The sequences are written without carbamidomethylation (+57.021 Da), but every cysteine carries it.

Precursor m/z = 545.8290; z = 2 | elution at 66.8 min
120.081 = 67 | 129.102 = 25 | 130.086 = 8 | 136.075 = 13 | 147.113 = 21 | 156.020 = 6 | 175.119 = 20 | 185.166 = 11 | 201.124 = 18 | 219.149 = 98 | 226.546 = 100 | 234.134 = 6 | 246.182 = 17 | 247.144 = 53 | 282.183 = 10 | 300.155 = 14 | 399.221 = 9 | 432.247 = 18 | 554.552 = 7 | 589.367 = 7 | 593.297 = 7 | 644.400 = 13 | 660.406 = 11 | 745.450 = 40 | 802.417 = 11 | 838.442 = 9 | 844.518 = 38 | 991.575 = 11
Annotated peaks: 147.113 = y1; 246.182 = y2; 432.247 = y4; 644.400 = y6; 745.450 = y7; 844.518 = y8; 247.144 = b2; 129.102 = y1-H2O; 130.086 = y1-NH3; 219.149 = a2; 201.124 = internal VT; 300.155 = internal LGE; 120.081 = imm F
Possible peptides:
#1 VFVTVLGEVK: secure, 99%
Modified residues: none | Monoisotopic mass: 1089.6434 Da | Precursor error: +0.0 ppm | Bonds covered: 6 of 9 | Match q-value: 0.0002 | Protein match: Eukaryotic translation initiation factor 3 subunit M (FOMPIDRAFT_1037362, S8E212) | Position in protein: 65-74 | Measured neutral mass: 1089.643 Da

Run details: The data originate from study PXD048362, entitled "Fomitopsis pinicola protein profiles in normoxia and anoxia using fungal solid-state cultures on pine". Organism(s): Fomitopsis pinicola. For digestion, trypsin was used. Recorded on Orbitrap Exploris 480.